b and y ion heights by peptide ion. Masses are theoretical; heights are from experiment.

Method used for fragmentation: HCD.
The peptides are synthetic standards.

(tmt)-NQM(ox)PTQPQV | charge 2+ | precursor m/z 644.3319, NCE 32
246.145 [80] y2
343.198 [1000] y3
472.272 [110] b2
619.307 [430] b3
817.408 [150] b5
945.466 [760] b6

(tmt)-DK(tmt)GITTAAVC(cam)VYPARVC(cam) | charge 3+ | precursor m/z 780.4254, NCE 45
179.048 [390] y1
278.117 [200] y2
301.658 [40] y5^2+
345.197 [700] b1
351.731 [170] b2^2+
380.242 [500] b3^2+
434.218 [100] y3
436.784 [530] b4^2+
487.308 [700] b5^2+
505.255 [100] y4
537.832 [990] b6^2+
573.350 [1000] b7^2+
602.308 [520] y5
608.869 [740] b8^2+
658.403 [190] b9^2+
702.455 [90] b2
738.418 [30] b10^2+
759.477 [130] b3
765.371 [300] y6
864.440 [170] y7
872.561 [130] b4
973.608 [60] b5
1024.470 [180] y8
1074.656 [50] b6
1123.539 [60] y9
1145.693 [70] b7
1194.576 [70] y10
1216.730 [60] b8
1265.613 [50] y11

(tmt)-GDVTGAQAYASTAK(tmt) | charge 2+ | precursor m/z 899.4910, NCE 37
376.276 [1000] y1
402.219 [760] b2
447.313 [420] y2
501.287 [210] b3
548.361 [380] y3
602.335 [140] b4
635.393 [290] y4
659.356 [250] b5
706.430 [280] y5
730.393 [270] b6
858.452 [330] b7
869.493 [200] y6
929.489 [340] b8
940.530 [210] y7
1068.589 [100] y8
1092.552 [190] b9
1139.626 [100] y9
1196.647 [150] y10

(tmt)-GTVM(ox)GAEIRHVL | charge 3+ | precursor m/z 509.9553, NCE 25
132.102 [20] y1
231.170 [110] y2
319.211 [60] y5^2+
368.229 [20] y3
383.732 [30] y6^2+
388.239 [20] b2
419.251 [20] y7^2+
447.761 [60] y8^2+
487.308 [270] b3
521.279 [80] y9^2+
524.330 [60] y4
580.818 [110] b9^2+
634.343 [40] b4
637.414 [80] y5
649.348 [1000] b10^2+
691.365 [110] b5
698.882 [100] b11^2+
762.402 [20] b6
766.457 [150] y6
837.494 [20] y7
891.444 [30] b7
894.516 [100] y8

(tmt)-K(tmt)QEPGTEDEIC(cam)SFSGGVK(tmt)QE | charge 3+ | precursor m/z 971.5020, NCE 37
276.119 [10] y2
294.218 [40] b1^2+
358.247 [80] b2^2+
422.768 [280] b3^2+
471.295 [60] b4^2+
499.805 [70] b5^2+
550.329 [100] b6^2+
587.428 [170] b1
614.851 [170] b7^2+
633.377 [320] y3
672.364 [1000] b8^2+
715.487 [100] b2
732.445 [60] y4
736.885 [890] b9^2+
789.467 [100] y5
793.427 [200] b10^2+
844.529 [270] b3
846.488 [280] y6
873.443 [100] b11^2+
916.959 [30] b12^2+
933.520 [320] y7
998.604 [20] b5
1062.520 [10] b15^2+
1080.589 [120] y8
1099.651 [20] b6
1167.621 [140] y9
1228.694 [20] b7
1327.651 [120] y10
1343.721 [70] b8
1440.735 [20] y11
1472.763 [40] b9
1569.778 [10] y12

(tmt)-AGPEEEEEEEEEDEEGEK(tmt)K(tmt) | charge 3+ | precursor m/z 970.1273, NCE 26
301.207 [170] b1
358.229 [100] b2
367.270 [330] y2^2+
376.276 [80] y1
460.302 [500] y4^2+
524.824 [200] y5^2+
584.324 [80] b4
589.345 [1000] y6^2+
646.859 [210] y7^2+
711.380 [150] y8^2+
713.367 [70] b5
733.534 [70] y2
775.901 [150] y9^2+
840.422 [120] y10^2+
842.409 [100] b6
904.944 [90] y11^2+
919.598 [50] y4
1033.986 [80] y13^2+
1098.508 [90] y14^2+
1100.495 [70] b8
1163.029 [90] y15^2+
1229.537 [50] b9
1267.053 [90] b18^2+
1276.077 [60] y17^2+
1304.587 [90] y18^2+
1731.692 [60] b13

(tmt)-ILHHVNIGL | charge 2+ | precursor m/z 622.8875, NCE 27
302.207 [40] y3
343.254 [30] b1
365.732 [290] b4^2+
415.266 [330] b5^2+
416.250 [90] y4
456.338 [60] b2
472.287 [1000] b6^2+
528.829 [980] b7^2+
557.340 [390] b8^2+
593.397 [220] b3
652.378 [80] y6
730.456 [140] b4
789.437 [10] y7
829.525 [180] b5
943.568 [10] b6

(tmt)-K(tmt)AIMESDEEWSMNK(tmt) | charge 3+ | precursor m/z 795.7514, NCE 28
294.218 [30] b1^2+
329.736 [30] b2^2+
354.699 [20] y4^2+
376.276 [230] y1
386.278 [120] b3^2+
451.799 [100] b4^2+
490.319 [280] y2
516.320 [210] b5^2+
559.836 [90] b6^2+
587.428 [30] b1
617.349 [550] b7^2+
621.359 [310] y3
681.871 [320] b8^2+
708.391 [550] y4
746.392 [1000] b9^2+
839.432 [220] b10^2+
882.948 [200] b11^2+
894.471 [250] y5
948.468 [40] b12^2+
1005.489 [50] b13^2+
1023.513 [50] y6
1031.632 [20] b5
1152.556 [70] y7
1354.615 [30] y9
1491.776 [30] b9